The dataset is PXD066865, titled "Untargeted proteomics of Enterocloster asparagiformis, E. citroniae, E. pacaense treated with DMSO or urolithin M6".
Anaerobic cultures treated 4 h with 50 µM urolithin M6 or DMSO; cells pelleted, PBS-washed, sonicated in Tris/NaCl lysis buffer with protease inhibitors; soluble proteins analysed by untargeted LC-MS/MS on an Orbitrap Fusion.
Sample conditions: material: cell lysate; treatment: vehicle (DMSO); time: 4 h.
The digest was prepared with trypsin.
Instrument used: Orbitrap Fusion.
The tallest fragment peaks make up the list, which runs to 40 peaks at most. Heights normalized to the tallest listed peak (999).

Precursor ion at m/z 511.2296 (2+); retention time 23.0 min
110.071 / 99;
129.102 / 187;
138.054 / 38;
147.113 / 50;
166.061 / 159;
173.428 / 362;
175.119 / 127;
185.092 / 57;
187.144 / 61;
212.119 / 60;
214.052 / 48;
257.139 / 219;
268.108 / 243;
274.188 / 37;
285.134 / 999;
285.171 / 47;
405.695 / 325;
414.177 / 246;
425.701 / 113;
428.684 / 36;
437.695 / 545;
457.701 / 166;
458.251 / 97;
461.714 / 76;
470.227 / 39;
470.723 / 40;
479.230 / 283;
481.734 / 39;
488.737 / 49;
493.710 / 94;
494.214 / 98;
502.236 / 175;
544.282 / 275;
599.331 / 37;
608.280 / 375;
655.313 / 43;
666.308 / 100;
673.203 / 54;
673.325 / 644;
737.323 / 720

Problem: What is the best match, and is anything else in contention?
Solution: FHEGSAAM[Oxidation]R
Reliability: high
Could also be: n/a

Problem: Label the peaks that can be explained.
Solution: 110.071 H immonium, 175.119 y1, 257.139 a2, 285.134 b2, 405.695 y8-CH4SO^2, 414.177 b3, 437.695 y8^2, 479.230 precursor-CH4SO^2, 544.282 y6-CH4SO, 608.280 y6, 673.325 y7-CH4SO, 737.323 y7